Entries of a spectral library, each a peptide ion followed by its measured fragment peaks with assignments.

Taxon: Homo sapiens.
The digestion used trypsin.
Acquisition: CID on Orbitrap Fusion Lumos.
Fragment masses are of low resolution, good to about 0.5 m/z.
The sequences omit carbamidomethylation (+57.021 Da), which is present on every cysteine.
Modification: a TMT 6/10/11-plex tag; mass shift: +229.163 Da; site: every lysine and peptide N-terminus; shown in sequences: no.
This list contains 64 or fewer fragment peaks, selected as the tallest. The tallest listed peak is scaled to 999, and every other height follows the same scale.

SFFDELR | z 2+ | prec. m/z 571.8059
175.13 = 55 y1+
230.20 = 30
253.16 = 12
270.19 = 12
271.19 = 54 y2-NH3+
288.23 = 686 y2+
289.14 = 16
317.28 = 23 b1+
334.46 = 17
376.31 = 28
382.30 = 16
399.28 = 37 y3-H2O+
400.20 = 12
417.27 = 520 y3+
418.32 = 11 y3+ M+1
433.54 = 23
440.65 = 36
441.49 = 16
464.28 = 43 b2+
499.44 = 15
504.36 = 13
506.31 = 24
514.32 = 11
527.91 = 14
530.35 = 120
531.34 = 71
532.37 = 49
548.75 = 13
549.83 = 34
550.52 = 230
556.74 = 17
559.84 = 30
561.29 = 38
562.89 = 108 precursor-H2O++
583.43 = 11
592.11 = 57
593.00 = 14
605.75 = 12
611.40 = 57 b3+
628.45 = 13
679.43 = 24 y5+
708.37 = 18
717.52 = 16
726.43 = 879 b4+
727.58 = 14 b4+ M+1
826.45 = 47 y6+
827.44 = 65 a5+
833.44 = 16
834.50 = 24
854.70 = 14
855.50 = 999 b5+
913.58 = 58
932.57 = 11
940.63 = 20 a6+
967.80 = 12
968.56 = 163 b6+
984.54 = 63
985.53 = 71
986.49 = 55
987.55 = 58
988.59 = 50
1040.45 = 27
1045.60 = 22
1046.67 = 36
Confidence in the match: 99%

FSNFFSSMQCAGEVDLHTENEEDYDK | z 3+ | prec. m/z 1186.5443
376.34 = 60 y1+
654.42 = 177 y3+
725.42 = 74 b4+
746.02 = 75
754.82 = 83 y10++
802.24 = 61
811.56 = 109 y11++
872.49 = 131 b5+
873.49 = 65 b5+ M+1
891.52 = 71
898.53 = 58 y5+
959.47 = 103 b6+
1012.93 = 130
1027.59 = 57 y6+
1028.44 = 56
1038.43 = 62
1046.80 = 99
1071.30 = 62
1079.83 = 91
1094.25 = 157 b17++
1118.84 = 105
1127.25 = 61 y17++
1130.83 = 70
1133.35 = 68
1136.93 = 111
1141.63 = 145 y7+
1142.80 = 135
1148.93 = 58
1159.59 = 82 b8-H2O+
1174.75 = 75
1203.85 = 177
1209.26 = 71 b19++
1251.69 = 75
1260.52 = 999
1266.19 = 58 b20++
1270.57 = 138 y8+
1279.57 = 72
1305.67 = 134 b9+
1333.51 = 79
1334.23 = 564
1343.61 = 72 y21++
1362.48 = 211
1371.66 = 301 y9+
1372.65 = 59 y9+ M+1
1395.31 = 82 b22++
1404.22 = 140
1412.97 = 170
1441.68 = 84
1452.76 = 243 b23++
1465.69 = 63 b10+
1492.11 = 111
1508.68 = 104 y10+
1533.99 = 77
1536.75 = 102 b11+
1557.62 = 123
1591.74 = 359
1615.30 = 134
1701.06 = 57
1701.88 = 71
1722.80 = 295 b13+
1736.79 = 81 y12+
1821.86 = 84 b14+
1936.92 = 275 b15+
1937.82 = 86 b15+ M+1
Confidence in the match: 90%